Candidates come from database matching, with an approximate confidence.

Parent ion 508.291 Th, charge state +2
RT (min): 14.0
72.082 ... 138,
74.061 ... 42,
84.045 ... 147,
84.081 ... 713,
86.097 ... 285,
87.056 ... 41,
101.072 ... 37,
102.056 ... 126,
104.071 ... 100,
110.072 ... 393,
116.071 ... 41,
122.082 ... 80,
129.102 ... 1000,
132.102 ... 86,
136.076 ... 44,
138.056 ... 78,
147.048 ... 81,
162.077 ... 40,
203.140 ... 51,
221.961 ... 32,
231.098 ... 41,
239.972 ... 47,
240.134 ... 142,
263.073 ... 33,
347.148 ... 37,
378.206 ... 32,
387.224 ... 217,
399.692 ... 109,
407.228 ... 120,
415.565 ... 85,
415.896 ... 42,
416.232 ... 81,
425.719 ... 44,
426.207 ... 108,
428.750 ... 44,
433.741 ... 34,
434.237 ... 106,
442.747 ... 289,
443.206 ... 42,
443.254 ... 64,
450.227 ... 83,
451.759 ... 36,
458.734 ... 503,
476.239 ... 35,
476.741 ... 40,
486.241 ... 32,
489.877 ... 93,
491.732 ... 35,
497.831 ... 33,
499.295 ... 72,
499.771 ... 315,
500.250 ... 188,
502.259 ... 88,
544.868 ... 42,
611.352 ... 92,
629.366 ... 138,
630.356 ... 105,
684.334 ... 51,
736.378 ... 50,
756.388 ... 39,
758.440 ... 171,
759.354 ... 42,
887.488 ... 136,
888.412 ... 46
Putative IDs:
#1 KEKKDPSAL | confident
PTMs: none
Chemical formula: C44H78N12O15
Calculated mass: 1014.5710 Da
Intensity explained: 40%
Cleavages seen: 7 of 8
Taxon: Homo sapiens
Measured neutral mass: 1014.567 Da
Assigned peaks: K-17 immonium (84.081), b8^2 (442.747), L/I immonium (86.097), y4 (387.224), y7 (758.440), E-18 immonium (84.045), b2-18 (240.134), b5 (629.366), y8 (887.488), E immonium (102.056), b7^2 (407.228), b8-17^2 (434.237), y6 (630.356), b5-18 (611.352), y5 (502.259), y1 (132.102), p-18^2 (499.295), y2 (203.140), b8-18^2 (433.741)

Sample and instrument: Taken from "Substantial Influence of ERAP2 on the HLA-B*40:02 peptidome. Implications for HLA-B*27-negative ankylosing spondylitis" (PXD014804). The sample is from Homo sapiens. Sample details: strain: HMy2.C1R transfected with HLA-B*40:02; material: B lymphoblastoid cells; extract: HLA class I-bound peptides (W6/32 immunoaffinity, acid elution). No protease was added before measurement. MS/MS on Q Exactive, fragmentation by HCD.